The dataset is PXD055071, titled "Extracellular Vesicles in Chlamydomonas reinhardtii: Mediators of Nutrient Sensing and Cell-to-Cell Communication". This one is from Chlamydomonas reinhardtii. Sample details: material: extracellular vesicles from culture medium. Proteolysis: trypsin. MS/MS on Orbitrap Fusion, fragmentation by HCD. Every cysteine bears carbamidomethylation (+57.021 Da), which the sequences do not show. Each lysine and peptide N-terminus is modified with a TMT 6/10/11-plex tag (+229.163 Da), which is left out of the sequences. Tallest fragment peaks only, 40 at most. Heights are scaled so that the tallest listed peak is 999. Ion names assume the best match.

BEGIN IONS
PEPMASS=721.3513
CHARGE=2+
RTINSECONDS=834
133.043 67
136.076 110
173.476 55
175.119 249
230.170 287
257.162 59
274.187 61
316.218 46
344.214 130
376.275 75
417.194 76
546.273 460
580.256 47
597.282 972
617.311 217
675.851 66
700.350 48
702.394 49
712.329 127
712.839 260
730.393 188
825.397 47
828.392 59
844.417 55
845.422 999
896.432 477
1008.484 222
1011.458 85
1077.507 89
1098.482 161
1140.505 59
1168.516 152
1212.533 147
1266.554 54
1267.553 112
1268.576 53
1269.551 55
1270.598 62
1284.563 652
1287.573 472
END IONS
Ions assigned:
- y1, 175.119
- y2, 274.187
- y4, 597.282
- y6, 825.397
- y7, 896.432
- y8, 1011.458
- y9, 1098.482
- b1, 344.214
- b3, 546.273
- b4, 617.311
- b5, 730.393
- b6, 845.422
- b7, 1008.484
- b8, 1168.516
- y2-NH3, 257.162
- y3-NH3, 417.194
- y4-NH3, 580.256
- b6-NH3, 828.392
- a1, 316.218
- parent-NH3^2+, 712.839
- Imm-C(cam), 133.043
- Imm-Y, 136.076
- cleaved tag, 230.170
Possible sequences:
* NSDAIDYCVR | very high, 99%
PTMs: only the fixed ones; Formula: C57[13C]4H97N16[15N]O21S; Calculated mass: 1440.6870 Da; Precursor error: +0.7 ppm; Intensity explained: 71%; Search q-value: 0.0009; Protein's organism: Chlamydomonas reinhardtii; Observed mass: 1440.688 Da; Order not fixed by the main ion series: none